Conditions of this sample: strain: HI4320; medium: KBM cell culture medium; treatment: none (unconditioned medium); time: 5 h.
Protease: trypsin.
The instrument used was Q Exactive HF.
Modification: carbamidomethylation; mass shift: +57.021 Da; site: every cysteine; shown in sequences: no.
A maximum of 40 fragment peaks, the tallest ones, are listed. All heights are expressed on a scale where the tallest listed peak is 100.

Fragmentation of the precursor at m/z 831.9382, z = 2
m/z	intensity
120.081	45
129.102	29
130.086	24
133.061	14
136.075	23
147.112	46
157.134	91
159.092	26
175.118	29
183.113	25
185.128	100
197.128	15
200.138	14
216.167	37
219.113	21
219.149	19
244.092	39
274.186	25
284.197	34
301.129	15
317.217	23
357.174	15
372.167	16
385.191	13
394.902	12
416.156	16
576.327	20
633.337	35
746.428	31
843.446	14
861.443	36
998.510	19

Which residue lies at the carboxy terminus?
That is lysine (K).

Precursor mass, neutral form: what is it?
Subtract 1.00728 from the m/z and multiply the result by 2: 1661.862 Da.

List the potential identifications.
AIVFAYHDIGCVGLK (0.99)

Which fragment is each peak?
{"y1": 147.112, "y3": 317.217, "y5": 576.327, "y6": 633.337, "y7": 746.428, "y8": 861.443, "y9": 998.510, "b2": 185.128, "b3": 284.197, "y1-H2O": 129.102, "y1-NH3": 130.086, "y8-H2O": 843.446, "a2": 157.134, "int. FA": 219.113, "int. YH": 301.129, "int. AYH": 372.167, "int. YHD": 416.156, "immonium F": 120.081, "immonium Y": 136.075}

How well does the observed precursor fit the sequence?
m/z calculated: 831.9373. Resulting error: +1.1 ppm.

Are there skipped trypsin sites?
Missed sites: 0.

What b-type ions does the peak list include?
b2 and b3.

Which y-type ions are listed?
y1, y3, y5, y6, y7, y8 and y9.